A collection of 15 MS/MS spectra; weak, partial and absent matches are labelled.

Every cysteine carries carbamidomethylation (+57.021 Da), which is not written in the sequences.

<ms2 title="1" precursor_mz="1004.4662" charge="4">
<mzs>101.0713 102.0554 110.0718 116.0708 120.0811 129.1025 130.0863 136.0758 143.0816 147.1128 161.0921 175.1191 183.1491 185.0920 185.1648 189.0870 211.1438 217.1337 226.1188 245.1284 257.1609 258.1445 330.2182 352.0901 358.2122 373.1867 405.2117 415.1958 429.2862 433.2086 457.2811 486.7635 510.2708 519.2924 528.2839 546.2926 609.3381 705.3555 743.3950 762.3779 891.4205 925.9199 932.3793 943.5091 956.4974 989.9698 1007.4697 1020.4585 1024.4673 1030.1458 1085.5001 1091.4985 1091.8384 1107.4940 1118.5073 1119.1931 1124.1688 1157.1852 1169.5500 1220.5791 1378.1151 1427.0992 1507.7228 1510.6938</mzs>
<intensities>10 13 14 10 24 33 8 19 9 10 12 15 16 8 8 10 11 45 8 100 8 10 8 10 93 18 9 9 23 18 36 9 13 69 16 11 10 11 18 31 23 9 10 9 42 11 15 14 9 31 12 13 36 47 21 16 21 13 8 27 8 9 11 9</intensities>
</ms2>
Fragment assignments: no ion series assigned
Peptide call: unidentified

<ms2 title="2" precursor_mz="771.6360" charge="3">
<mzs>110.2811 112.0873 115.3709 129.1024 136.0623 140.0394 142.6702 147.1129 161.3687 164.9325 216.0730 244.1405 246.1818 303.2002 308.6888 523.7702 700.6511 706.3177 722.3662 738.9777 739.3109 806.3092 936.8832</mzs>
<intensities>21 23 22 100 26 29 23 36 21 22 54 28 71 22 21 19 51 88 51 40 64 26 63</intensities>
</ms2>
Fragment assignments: no ion series assigned
Peptide call: no reliable match

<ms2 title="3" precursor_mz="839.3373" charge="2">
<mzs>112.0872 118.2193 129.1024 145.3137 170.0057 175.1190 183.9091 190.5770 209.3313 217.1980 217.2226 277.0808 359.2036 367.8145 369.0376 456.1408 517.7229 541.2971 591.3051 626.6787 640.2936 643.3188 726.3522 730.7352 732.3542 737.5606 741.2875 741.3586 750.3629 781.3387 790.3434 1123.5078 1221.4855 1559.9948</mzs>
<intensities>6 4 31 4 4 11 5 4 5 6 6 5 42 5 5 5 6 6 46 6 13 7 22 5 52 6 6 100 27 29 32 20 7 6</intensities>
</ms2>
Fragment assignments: no ion series assigned
Peptide call: unidentified

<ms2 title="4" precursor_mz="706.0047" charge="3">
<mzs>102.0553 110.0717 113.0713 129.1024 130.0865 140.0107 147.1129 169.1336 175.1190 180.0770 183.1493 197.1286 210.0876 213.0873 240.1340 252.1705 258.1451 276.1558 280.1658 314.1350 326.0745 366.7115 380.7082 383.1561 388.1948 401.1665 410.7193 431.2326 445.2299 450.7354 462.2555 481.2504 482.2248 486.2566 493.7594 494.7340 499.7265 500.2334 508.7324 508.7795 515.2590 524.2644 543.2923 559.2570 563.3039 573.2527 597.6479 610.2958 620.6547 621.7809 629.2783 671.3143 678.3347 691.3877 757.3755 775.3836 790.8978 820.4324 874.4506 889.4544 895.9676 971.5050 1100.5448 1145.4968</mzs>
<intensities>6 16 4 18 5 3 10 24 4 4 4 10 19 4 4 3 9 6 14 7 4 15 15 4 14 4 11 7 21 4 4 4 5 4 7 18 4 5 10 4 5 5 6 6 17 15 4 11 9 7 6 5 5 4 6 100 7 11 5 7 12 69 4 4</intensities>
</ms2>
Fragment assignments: y1 +K 147.1129 | y2 +E 276.1558 | y4 +SV 462.2555 | y5 +T 563.3039 | y6 +D 678.3347 | y7 +P 775.3836 | y7^2 388.1948 | y8 +V 874.4506 | y9 +P 971.5050 | y9^2 486.2566 | y10 +E 1100.5448 | y14^2 790.8978 | y16^2 +PI 895.9676 | y16^3 597.6479 | b3 +ASS(ph) 326.0745 | b9^2 508.7324 | b10 +E 1145.4968 | b10^2 573.2527 | b11^2 +P 621.7809 | b12^2 +V 671.3143 | y1-H2O 129.1024 | y1-NH3 130.0865 | y2-H2O 258.1451 | y4-NH3 445.2299 | y7-H2O 757.3755 | y11-H2O^2 610.2958 | b9-H2O^2 499.7265 | b10-H3PO4^2 524.2644 | int. PV-CO 169.1336 | int. PV 197.1286 | int. PD 213.0873 | int. PDT 314.1350 | int. PDTS 401.1665 | int. KQSH 481.2504 | int. PDTSV 500.2334 | int. PDTSVE 629.2783 | int. PIKQSH 691.3877 | imm. E 102.0553 | imm. H 110.0717
Peptide call: ASS(ph)PIKQSHEPVPDTSVEK, fair / AS(ph)SPIKQSHEPVPDTSVEK, speculative
Localization is not certain.
Organism: Homo sapiens

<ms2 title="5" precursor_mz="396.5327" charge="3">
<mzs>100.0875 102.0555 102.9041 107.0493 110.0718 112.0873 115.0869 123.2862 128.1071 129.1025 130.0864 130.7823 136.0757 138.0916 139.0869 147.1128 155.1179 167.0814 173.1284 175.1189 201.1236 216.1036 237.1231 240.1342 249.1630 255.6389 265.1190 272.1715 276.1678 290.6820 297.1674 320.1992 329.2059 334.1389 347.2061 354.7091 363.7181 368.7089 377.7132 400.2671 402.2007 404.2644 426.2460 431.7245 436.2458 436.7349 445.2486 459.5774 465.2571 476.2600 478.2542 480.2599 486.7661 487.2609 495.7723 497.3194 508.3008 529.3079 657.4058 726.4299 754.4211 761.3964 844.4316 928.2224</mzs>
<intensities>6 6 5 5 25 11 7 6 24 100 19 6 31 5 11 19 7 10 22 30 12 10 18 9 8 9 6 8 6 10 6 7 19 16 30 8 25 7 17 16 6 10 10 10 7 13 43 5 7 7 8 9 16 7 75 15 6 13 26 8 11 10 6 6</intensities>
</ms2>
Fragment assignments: y1 +K 147.1128 | y5 657.4058 | y5^2 329.2059 | b2 +VT 201.1236 | y1-H2O 129.1025 | y1-NH3 130.0864 | y5-H2O^2 320.1992 | y6-H3PO4 726.4299 | y6-H3PO4^2 363.7181 | y7-H3PO4^2 445.2486 | y8-H3PO4^2 495.7723 | a2 173.1284 | imm. E 102.0555 | imm. R-NH3 112.0873 | imm. Y 136.0757
Peptide call: VTYS(ph)PRKEK, firm
Elemental formula: C49H83N14O18P; Organism: Homo sapiens; Residues the ladder does not order: V1-T2, Y3-S4, P5-E8

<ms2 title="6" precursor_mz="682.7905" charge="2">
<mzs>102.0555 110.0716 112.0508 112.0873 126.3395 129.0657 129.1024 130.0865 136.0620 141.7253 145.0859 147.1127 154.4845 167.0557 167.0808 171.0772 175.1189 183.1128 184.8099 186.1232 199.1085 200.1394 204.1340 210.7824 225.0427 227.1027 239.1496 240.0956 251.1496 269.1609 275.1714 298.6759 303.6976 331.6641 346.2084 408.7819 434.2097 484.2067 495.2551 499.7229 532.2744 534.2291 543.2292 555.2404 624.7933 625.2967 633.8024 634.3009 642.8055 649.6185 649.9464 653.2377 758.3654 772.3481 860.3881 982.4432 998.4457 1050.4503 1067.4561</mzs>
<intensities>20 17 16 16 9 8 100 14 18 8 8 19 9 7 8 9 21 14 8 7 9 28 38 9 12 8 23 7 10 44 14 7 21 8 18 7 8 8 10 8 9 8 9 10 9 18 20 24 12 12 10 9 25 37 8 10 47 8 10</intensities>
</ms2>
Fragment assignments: no ion series assigned
Peptide call: no reliable match

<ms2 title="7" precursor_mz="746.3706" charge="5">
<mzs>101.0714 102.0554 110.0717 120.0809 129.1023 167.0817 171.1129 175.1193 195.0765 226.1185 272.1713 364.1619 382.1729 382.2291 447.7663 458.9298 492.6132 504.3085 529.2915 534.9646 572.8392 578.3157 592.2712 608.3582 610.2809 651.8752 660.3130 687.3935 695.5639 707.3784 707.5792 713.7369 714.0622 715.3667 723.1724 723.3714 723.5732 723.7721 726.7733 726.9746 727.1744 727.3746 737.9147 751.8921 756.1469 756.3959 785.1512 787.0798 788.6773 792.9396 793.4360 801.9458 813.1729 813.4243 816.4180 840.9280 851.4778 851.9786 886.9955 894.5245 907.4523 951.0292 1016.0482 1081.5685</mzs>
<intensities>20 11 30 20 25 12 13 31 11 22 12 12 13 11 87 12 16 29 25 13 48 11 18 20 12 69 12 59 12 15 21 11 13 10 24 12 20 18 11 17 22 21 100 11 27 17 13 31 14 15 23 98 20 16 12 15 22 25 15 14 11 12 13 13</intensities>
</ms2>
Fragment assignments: no ion series assigned
Peptide call: unknown

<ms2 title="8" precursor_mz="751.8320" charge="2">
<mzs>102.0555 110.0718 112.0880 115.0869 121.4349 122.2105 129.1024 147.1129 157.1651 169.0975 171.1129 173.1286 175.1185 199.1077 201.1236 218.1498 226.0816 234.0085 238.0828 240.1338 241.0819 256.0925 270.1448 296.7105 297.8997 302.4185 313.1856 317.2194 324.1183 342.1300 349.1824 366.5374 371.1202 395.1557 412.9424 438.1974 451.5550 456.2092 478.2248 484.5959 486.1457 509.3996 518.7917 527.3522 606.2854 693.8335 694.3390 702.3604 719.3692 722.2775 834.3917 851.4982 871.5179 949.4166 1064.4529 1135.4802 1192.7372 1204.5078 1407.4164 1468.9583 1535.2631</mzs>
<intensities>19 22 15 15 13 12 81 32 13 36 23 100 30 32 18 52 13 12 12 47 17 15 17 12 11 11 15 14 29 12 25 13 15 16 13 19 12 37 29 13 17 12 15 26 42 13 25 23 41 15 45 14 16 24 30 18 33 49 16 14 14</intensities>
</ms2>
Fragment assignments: y1 +K 147.1129 | y2 +A 218.1498 | y3 +V 317.2194 | y5 +PL 527.3522 | b2 +TP 199.1077 | b7 722.2775 | y1-H2O 129.1024 | y2-NH3 201.1236 | y9-H3PO4 851.4982 | b5-H3PO4 456.2092 | a2 171.1129
Peptide call: TPTSS(ph)PASS(ph)PLVAK, speculative / TPTS(ph)SPASS(ph)PLVAK, speculative / TPT(ph)SSPASS(ph)PLVAK, speculative / T(ph)PTSSPASS(ph)PLVAK, speculative
Localization is not certain.

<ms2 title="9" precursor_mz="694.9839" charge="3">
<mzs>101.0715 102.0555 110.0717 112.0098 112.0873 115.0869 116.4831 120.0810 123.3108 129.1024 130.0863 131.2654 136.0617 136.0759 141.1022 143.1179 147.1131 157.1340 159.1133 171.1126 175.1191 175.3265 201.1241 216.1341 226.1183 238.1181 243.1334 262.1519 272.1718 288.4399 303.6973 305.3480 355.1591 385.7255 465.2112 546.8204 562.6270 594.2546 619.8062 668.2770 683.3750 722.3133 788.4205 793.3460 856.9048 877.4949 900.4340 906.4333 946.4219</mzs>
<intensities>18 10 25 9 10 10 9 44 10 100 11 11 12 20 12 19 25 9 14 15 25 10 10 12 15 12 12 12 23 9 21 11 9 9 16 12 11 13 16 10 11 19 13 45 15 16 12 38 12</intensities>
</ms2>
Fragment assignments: no ion series assigned
Peptide call: unknown

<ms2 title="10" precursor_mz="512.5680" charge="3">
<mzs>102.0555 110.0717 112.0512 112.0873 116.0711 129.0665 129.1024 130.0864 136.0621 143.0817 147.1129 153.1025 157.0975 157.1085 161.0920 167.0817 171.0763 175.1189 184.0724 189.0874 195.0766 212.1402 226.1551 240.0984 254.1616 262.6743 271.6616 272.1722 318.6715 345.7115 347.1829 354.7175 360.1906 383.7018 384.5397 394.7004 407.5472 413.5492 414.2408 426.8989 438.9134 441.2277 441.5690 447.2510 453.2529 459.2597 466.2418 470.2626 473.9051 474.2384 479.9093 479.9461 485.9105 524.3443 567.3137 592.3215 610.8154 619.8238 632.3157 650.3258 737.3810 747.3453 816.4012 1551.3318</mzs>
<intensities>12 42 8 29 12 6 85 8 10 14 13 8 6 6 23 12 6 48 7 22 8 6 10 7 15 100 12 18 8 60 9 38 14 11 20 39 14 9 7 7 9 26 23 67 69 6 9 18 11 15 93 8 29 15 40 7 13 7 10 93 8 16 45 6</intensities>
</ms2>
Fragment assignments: y1 +R 175.1189 | y3 +YQ 466.2418 | y5 +PS 650.3258 | b5^2 360.1906 | y1-H2O 157.1085 | y5-H2O 632.3157 | y7-H3PO4 816.4012 | b4-H3PO4 524.3443 | b4-H3PO4^2 262.6743 | b6-H3PO4^2 394.7004 | precursor-H3PO4^3 479.9093 | imm. R-NH3 112.0873
Peptide call: RKRT(ph)PS(ph)PSYQR, good
Elemental formula: C58H100N22O23P2; Organism: Homo sapiens; Residues the ladder does not order: R1-P5, P7-S8, Y9-Q10

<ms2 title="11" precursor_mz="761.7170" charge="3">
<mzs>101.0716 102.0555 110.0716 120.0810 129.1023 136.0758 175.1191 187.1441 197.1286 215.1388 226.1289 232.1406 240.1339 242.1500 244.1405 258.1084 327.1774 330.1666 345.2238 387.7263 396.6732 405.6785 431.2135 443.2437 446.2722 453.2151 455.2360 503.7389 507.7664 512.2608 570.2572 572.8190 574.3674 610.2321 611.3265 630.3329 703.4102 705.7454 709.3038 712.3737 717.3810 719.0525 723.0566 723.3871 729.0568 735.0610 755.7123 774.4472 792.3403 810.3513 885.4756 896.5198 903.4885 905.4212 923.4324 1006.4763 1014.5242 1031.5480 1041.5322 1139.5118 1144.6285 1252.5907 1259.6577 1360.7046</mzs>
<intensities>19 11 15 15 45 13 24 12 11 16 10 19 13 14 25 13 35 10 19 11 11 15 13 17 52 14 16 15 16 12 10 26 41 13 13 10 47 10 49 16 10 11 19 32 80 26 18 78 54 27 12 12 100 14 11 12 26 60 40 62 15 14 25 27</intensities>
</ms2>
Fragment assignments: y1 +R 175.1191 | y2 +G 232.1406 | y3 +I 345.2238 | y4 +T 446.2722 | y5 +K 574.3674 | y6 +E 703.4102 | y7 +A 774.4472 | y7^2 387.7263 | y8 +E 903.4885 | y9 +Q 1031.5480 | y10 +L 1144.6285 | y10^2 572.8190 | y11 +D 1259.6577 | y11^2 630.3329 | y12 +T 1360.7046 | b2 +RS 244.1405 | b5 +T(ph)QG 610.2321 | b6 +V 709.3038 | b7 +T 810.3513 | b7^2 405.6785 | b8 +L 923.4324 | b10 +TD 1139.5118 | b10^2 570.2572 | b11 +L 1252.5907 | y8-H2O 885.4756 | y8-H2O^2 443.2437 | y9-NH3 1014.5242 | y9-NH3^2 507.7664 | b2-H2O 226.1289 | b3-H3PO4 327.1774 | b4-H3PO4 455.2360 | b5-H3PO4 512.2608 | b6-H3PO4 611.3265 | b7-H3PO4 712.3737 | b7-H2O 792.3403 | b7-H2O^2 396.6732 | b8-H2O 905.4212 | b8-H2O^2 453.2151 | b9-H2O 1006.4763 | b9-H2O^2 503.7389 | b10-H3PO4 1041.5322 | precursor-H3PO4^3 729.0568 | precursor-H2O^3 755.7123 | int. TL-CO 187.1441 | int. TL-H2O 197.1286 | int. TL 215.1388 | int. LQ 242.1500 | int. QE 258.1084 | int. LTD 330.1666 | int. TLTD 431.2135 | imm. Q 101.0716 | imm. E 102.0555
Peptide call: RST(ph)QGVTLTDLQEAEKTIGR, fair / RS(ph)TQGVTLTDLQEAEKTIGR, speculative
Localization is not certain.
Organism: Homo sapiens

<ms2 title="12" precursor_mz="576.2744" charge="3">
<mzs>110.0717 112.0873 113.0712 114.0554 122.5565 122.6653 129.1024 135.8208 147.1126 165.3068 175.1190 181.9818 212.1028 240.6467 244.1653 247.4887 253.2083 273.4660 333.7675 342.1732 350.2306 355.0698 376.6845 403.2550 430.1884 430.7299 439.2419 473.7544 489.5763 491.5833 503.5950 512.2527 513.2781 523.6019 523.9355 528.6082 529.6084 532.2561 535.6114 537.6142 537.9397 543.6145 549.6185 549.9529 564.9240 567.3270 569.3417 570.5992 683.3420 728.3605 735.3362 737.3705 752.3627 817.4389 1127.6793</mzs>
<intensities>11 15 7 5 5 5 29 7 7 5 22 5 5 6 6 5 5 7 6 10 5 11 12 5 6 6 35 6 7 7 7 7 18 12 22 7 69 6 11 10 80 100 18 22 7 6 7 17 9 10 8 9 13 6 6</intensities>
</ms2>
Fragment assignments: y1 +R 175.1190 | y7^2 439.2419 | b1 +(ac)-A 114.0554 | b3 +CR 430.1884 | b5 +PR 683.3420 | b5^2 342.1732 | y7-NH3^2 430.7299 | b6-H3PO4 752.3627 | b6-H3PO4^2 376.6845 | precursor-H3PO4^3 543.6145 | precursor-NH3^3 570.5992 | imm. H 110.0717 | imm. R-NH3 112.0873
Peptide call: (ac)-ACRPRS(ph)PPRHQSR, good / (ac)-ACRPRSPPRHQS(ph)R, speculative
Localization is not certain.
Elemental formula: C66H112N29O22PS; Organism: Homo sapiens; Residues the ladder does not order: C2-R3, P4-R5, P7-S12

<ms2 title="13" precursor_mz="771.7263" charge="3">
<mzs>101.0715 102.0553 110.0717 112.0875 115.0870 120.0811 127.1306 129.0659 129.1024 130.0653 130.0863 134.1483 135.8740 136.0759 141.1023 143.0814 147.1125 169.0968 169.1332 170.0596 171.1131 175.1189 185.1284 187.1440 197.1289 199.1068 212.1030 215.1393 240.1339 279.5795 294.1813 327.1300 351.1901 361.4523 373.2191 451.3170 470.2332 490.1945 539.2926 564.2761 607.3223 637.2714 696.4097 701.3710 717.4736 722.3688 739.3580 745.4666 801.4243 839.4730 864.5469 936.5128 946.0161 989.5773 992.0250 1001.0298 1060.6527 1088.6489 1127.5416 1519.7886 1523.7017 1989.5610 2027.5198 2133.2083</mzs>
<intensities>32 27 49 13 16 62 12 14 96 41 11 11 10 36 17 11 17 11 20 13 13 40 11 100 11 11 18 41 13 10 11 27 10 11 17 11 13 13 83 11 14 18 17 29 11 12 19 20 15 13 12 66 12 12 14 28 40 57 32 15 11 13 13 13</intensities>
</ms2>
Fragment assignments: no ion series assigned
Peptide call: no peptide assigned

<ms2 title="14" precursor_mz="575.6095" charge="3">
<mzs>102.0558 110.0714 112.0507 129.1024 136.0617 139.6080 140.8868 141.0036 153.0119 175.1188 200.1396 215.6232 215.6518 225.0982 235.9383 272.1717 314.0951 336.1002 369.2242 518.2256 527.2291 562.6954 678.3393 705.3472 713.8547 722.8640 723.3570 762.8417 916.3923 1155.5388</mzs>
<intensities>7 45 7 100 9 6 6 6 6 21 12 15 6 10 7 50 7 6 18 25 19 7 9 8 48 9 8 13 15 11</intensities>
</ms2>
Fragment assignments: no ion series assigned
Peptide call: unidentified

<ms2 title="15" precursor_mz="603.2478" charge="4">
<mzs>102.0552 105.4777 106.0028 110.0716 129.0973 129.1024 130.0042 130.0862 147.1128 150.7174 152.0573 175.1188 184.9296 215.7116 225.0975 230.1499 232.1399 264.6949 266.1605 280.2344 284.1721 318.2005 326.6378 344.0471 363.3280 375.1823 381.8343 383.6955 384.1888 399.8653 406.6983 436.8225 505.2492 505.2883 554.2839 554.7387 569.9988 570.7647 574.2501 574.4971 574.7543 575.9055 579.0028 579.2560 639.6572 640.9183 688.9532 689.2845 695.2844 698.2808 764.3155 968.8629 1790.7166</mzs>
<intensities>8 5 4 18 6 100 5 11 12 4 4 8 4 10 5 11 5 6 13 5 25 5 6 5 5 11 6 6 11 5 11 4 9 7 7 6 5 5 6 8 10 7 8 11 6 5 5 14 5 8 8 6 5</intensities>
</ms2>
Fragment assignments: no ion series assigned
Peptide call: none found

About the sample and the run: The sample was prepared from Homo sapiens. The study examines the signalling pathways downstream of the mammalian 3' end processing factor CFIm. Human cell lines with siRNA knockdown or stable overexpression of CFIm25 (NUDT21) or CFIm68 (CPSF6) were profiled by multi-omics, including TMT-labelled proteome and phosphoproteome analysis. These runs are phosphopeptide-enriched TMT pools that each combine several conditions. These spectra were measured on Q Exactive HF.